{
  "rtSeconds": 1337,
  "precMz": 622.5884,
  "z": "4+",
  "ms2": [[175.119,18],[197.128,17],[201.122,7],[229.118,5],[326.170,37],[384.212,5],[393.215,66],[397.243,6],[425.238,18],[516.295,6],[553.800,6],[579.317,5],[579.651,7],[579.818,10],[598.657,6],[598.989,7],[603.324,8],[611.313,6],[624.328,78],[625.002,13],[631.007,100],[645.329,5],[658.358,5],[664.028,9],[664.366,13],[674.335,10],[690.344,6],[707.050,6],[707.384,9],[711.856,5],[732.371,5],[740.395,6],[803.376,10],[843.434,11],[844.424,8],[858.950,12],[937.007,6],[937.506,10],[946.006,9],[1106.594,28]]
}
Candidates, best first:
1. ATPVEVPGPGQSVIRVDPERIDR, probability 90%
Modified residues: none; Chemical formula: C107H179N33O35; Mass error: +0.1 ppm; Matched intensity: 61%; Backbone bonds with an ion: 7 of 22; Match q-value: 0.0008; Source protein: Chemotaxis protein CheA (cheAI, A0A0H3C5E9); Residues: 349-371; Protein's organism: Caulobacter vibrioides; Neutral mass: 2486.324 Da; Order not shown by the fragments: A1-V4, P9-D17, P18-D22
Assigned peaks: 175.119 is y1 | 197.128 is internal-PV | 201.122 is internal-VE-CO | 229.118 is internal-VE | 326.170 is internal-PVE | 384.212 is y6-H2O++ | 393.215 is y6++ | 425.238 is internal-PVEV | 579.317 is b6-H2O | 579.651 is y15+++ | 598.657 is y16+++ | 598.989 is y16+++ isotope | 611.313 is internal-PERID | 631.007 is y17+++ | 664.028 is y18+++ | 664.366 is y18+++ isotope | 707.050 is y19+++ | 707.384 is y19+++ isotope | 937.007 is y17-H2O++ | 937.506 is y17-H2O++ isotope | 946.006 is y17++

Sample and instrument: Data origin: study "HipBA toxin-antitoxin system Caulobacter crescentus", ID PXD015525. This one is from Caulobacter vibrioides NA1000. Experimental condition: strain: NA1000; material: cells; genotype: wild type; time: exponential phase; medium: PYE; extract: SCX fraction, IMAC phosphopeptide enrichment. Enzymatic digestion was performed using trypsin. Fragment spectra were generated by HCD and measured on Q Exactive.